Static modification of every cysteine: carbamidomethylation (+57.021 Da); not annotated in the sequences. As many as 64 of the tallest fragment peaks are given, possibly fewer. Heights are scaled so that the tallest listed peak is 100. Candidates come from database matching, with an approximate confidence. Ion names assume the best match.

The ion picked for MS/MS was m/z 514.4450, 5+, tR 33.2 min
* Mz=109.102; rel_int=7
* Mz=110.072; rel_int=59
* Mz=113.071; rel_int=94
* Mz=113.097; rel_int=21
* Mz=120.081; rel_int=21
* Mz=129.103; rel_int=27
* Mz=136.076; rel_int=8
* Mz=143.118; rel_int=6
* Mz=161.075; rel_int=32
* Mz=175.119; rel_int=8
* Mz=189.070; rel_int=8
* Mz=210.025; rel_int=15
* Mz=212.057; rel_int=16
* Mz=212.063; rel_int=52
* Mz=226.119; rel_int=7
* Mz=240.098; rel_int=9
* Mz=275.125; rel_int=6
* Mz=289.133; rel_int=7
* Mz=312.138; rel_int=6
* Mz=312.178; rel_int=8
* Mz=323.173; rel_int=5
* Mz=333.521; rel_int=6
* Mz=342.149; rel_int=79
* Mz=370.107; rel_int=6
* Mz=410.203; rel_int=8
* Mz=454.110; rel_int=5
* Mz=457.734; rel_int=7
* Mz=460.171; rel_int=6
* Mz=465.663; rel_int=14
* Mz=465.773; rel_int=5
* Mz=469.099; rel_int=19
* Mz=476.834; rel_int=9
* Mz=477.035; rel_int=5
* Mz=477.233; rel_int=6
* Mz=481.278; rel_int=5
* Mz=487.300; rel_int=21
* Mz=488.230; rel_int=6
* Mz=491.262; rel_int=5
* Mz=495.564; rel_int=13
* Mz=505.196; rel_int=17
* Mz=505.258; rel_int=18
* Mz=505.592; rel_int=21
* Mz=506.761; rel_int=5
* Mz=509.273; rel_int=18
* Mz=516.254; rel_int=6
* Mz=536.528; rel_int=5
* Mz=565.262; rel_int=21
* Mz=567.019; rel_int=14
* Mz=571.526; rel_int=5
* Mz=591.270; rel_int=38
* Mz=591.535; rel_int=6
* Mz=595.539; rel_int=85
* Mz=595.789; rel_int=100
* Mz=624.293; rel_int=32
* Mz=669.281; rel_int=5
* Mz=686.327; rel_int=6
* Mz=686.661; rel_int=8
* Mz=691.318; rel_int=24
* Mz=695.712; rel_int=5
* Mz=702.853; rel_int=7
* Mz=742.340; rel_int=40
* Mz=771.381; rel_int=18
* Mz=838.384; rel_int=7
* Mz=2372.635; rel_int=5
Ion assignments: [(175.12, "y1"), (312.18, "y2"), (691.32, "y5"), (838.38, "y6"), (488.23, "y7^2"), (565.26, "y9^2"), (742.34, "y12^2"), (591.27, "y14^3"), (624.29, "y15^3"), (686.33, "y17^3"), (189.07, "b2"), (161.08, "a2"), (323.17, "internal PPQ"), (410.20, "internal PPQS"), (509.27, "internal PPQSV"), (110.07, "imm(H)"), (120.08, "imm(F)"), (136.08, "imm(Y)"), (686.66, "y17^3 M+1")]
Peptide candidates:
1. GMPPQSVVCKPQEPGHFYSEHR isolated at M+1 (0.80)
2. GMPPQ(deam)SVVCKPQEPGHFYSEHR (0.10)

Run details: Species sampled: Homo sapiens. The sample: strain: U2OS; material: cells; method: Q Exactive HF; fraction: F4. Digestion protease: trypsin. Fragmentation: HCD.